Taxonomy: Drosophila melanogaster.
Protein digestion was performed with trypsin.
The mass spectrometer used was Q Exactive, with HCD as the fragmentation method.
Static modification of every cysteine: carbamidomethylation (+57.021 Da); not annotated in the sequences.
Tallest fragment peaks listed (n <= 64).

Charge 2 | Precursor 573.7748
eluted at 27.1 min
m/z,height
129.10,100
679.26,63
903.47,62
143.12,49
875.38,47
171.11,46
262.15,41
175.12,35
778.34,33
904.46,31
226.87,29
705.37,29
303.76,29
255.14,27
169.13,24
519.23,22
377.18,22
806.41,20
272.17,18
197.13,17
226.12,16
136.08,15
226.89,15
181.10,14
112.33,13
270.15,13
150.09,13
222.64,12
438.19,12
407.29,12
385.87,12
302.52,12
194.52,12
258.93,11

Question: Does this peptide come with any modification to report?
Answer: No modification to report.

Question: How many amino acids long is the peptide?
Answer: 10 amino acid residues.

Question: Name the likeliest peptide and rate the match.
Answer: GLTPVCSCPR
Certainty: confident
Lower-ranked matches: none

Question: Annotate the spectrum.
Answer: {"143.12": "a(2)", "171.11": "b(2)", "175.12": "y(1)", "255.14": "y(2)-NH3", "272.17": "y(2)", "438.19": "y(7)^2", "519.23": "y(4)", "679.26": "y(5)", "778.34": "y(6)", "875.38": "b(8)"}

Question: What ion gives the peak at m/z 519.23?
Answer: The peak at m/z 519.23 is assigned to y(4), which represents the last 4 residues (SCPR), charge 1+.

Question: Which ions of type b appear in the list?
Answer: b2 and b8.

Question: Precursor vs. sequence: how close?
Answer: Calculation gives m/z 573.7734, hence an error of +2.5 ppm.